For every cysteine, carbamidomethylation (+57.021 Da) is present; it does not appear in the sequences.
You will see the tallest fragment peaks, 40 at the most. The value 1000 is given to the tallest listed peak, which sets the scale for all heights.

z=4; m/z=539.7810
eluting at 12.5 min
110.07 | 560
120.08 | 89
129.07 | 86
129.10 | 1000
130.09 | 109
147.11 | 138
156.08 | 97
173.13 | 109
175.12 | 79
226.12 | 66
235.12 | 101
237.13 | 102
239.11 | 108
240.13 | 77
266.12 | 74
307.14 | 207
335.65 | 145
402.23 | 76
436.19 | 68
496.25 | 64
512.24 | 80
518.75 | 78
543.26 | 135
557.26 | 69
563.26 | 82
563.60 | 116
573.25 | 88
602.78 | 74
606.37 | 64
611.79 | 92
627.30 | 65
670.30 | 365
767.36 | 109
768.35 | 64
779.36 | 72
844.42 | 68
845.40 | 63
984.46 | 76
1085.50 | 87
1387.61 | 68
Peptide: AGLKVHQSIHTGEKPHECK [0.99]
PTMs: only the fixed ones | Elemental formula: C92H150N30O28S | Mass error: -0.4 ppm | Share of listed intensity explained: 73% | Backbone bonds with an ion: 10 of 18
Fragment annotation: y1+ at 147.11; y2+ at 307.14; y3+ at 436.19; y4+ at 573.25; y5+ at 670.30; y5++ at 335.65; y8+ at 984.46; y9+ at 1085.50; y9++ at 543.26; y10++ at 611.79; b2+ at 129.07; b6+ at 606.37; y1-H2O+ at 129.10; y1-NH3+ at 130.09; y10-H2O++ at 602.78; y13-NH3++ at 767.36; b8-H2O++ at 402.23; int. PH at 235.12; int. VH at 237.13; int. HT at 239.11; int. HQ at 266.12; immonium H at 110.07

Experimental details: The sample: run type: standard. Method used for fragmentation: HCD. Source: synthetic peptides.